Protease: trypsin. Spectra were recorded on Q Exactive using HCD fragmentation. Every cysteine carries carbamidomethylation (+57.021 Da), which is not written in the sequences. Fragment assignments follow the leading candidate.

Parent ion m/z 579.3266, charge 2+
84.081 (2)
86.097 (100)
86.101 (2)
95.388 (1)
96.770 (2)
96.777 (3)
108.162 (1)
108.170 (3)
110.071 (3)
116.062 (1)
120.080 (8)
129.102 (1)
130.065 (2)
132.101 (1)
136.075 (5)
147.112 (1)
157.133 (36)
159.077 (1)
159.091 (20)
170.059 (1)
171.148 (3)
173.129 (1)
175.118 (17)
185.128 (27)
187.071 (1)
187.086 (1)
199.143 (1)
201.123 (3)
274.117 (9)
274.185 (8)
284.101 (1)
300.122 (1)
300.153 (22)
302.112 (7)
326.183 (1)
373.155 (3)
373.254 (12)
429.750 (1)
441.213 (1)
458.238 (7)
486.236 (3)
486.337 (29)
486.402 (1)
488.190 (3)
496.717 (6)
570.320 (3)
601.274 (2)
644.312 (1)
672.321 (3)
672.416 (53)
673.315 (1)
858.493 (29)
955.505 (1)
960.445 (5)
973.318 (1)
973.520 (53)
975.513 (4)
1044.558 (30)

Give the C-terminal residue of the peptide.
That is arginine (R).

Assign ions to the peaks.
86.097 L/I immonium, 157.133 a2, 159.077 internal-AD-CO, 159.091 W immonium, 171.148 internal-VV-CO, 175.118 y1, 185.128 b2, 187.071 internal-AD, 199.143 internal-VV, 274.117 internal-DW-CO, 274.185 y2, 300.153 b3, 302.112 internal-DW, 373.254 y3, 429.750 y6^2, 458.238 a4, 486.236 b4, 486.337 y4, 488.190 internal-DWW, 570.320 precursor-H2O^2, 601.274 internal-DWWL, 672.416 y5, 858.493 y6, 955.505 y7-H2O, 973.520 y7, 1044.558 y8

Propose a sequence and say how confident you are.
IADWWLVVR
Assignment confidence: firm

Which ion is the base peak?
m/z 86.097 is assigned as L/I immonium, that is, the immonium ion of leucine or isoleucine.

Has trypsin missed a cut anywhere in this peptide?
It has none.